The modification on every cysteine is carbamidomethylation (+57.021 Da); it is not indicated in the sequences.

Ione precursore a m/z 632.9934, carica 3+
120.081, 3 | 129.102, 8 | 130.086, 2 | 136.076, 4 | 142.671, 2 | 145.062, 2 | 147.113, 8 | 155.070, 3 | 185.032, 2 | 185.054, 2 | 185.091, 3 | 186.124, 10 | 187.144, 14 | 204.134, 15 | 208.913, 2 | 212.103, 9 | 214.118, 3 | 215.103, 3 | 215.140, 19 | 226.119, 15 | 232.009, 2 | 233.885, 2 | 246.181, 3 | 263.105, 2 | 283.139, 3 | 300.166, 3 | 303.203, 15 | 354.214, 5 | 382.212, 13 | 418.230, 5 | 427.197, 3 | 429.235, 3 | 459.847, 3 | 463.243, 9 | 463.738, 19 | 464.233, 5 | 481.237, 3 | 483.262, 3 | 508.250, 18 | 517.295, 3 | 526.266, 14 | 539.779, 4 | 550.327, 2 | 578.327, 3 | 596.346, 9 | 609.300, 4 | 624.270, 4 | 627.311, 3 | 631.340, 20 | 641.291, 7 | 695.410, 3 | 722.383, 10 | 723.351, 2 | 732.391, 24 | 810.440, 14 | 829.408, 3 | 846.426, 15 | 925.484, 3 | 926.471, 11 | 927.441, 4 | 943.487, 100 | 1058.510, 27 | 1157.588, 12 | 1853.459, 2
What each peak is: [(147.11, "y1 +K"), (204.13, "y2 +G"), (303.20, "y3 +V"), (418.23, "y4 +D"), (517.30, "y5 +V"), (631.34, "y6 +N"), (732.39, "y7 +T"), (846.43, "y8 +N"), (943.49, "y9 +P"), (1058.51, "y10 +D"), (1157.59, "y11 +V"), (145.06, "b2 +GS"), (427.20, "b5 +PQG"), (526.27, "b6 +V"), (627.31, "b7 +T"), (129.10, "y1-H2O"), (130.09, "y1-NH3"), (186.12, "y2-H2O"), (829.41, "y8-NH3"), (925.48, "y9-H2O"), (926.47, "y9-NH3"), (463.24, "y9-H2O 2+"), (463.74, "y9-NH3 2+"), (508.25, "b6-H2O"), (609.30, "b7-H2O"), (722.38, "b8-H2O"), (214.12, "a3"), (185.09, "SP internal"), (187.14, "TL-CO internal"), (212.10, "PN internal"), (215.10, "VD internal"), (215.14, "TL internal"), (226.12, "PQ internal"), (283.14, "PQG internal"), (382.21, "PQGV internal"), (429.24, "TLVD internal"), (641.29, "PNTNVD internal")]
Likeliest peptide: GSPQGVTLVDPNTNVDVGK (near certain)
Modifications: none
Formula: C80H133N23O30
Backbone bonds with an ion: 15 of 18
Protein: Staphylococcal nuclease domain-containing protein 1 (LOC113498757, A0A7E5W287)
Protein positions: 820-838
Measured neutral mass: 1895.958 Da
Residues the ladder does not order: G1-S2, P3-G5

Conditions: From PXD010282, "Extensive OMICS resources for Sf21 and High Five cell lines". Organisms in this study: Spodoptera frugiperda and Trichoplusia ni. Recorded for this sample: strain: High Five; material: cells; extract: tryptic peptides, high pH reversed-phase prefractionated; method: MaxQuant Andromeda peak list, HCD FTMS. Protease used: trypsin. The software merged each recognised isotope cluster into one peak at charge 1.